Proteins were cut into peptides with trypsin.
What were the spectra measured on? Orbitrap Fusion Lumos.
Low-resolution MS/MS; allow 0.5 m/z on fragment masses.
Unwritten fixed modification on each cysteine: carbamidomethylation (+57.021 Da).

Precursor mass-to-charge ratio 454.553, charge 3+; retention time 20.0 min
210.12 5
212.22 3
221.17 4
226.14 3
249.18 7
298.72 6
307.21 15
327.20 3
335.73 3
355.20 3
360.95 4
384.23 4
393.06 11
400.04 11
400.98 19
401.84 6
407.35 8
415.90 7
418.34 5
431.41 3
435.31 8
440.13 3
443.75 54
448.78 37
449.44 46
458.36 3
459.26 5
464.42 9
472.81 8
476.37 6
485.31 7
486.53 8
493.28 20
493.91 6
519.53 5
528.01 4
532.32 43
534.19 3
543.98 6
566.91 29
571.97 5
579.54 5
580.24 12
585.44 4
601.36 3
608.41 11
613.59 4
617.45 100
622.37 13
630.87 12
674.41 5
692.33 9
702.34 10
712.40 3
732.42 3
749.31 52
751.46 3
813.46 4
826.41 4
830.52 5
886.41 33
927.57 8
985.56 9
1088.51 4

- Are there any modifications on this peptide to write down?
  No modifications to list.

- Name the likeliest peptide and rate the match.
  {"KTFVHGCPQCK": "confident, 99%"}

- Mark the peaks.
  b_2-H2O	212.22
y_2	307.21
b_6 2+	335.73
b_7 2+	415.90
y_3	435.31
y_7 2+	443.75
prec-H2O 3+	448.78
b_4-H2O	458.36
b_8 2+	464.42
b_4	476.37
y_8 2+	493.28
y_4	532.32
y_9 2+	566.91
b_10 2+ or y_10-H2O 2+	608.41
y_10 2+	617.45
y_5	692.33
y_6	749.31
b_7-NH3	813.46
b_7	830.52
y_7	886.41
b_8	927.57
y_8	985.56